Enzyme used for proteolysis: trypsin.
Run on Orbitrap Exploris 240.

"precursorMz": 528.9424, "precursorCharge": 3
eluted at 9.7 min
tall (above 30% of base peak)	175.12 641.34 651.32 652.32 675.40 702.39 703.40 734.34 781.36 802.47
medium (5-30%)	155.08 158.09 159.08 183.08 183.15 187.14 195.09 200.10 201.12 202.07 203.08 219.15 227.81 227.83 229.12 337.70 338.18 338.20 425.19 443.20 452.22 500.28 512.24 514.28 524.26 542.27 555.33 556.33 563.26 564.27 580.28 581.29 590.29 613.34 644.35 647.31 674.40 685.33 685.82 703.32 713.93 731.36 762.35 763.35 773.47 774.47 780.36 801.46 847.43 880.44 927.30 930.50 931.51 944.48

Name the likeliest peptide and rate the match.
{"HGFTVVPISGGQTER": "99%"}

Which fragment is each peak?
ion	m/z
y7	734.34
b6	641.34
y1	175.12
b5	542.27
y9	944.48
y6	647.31
y8	847.43
b5-H2O	524.26
a6	613.34
y5	590.29
y1-NH3	158.09
b4-H2O	425.19
a5	514.28
b4	443.20
b2	195.09
Likely co-fragmented peptide: VIRDAFVEAQNYR (3+, m/z 527.61): y2 338.18, y3 452.22, b5 555.33, y4 580.28, y5 651.32, b6 702.39, y6 780.36, b7 801.46, b8 930.50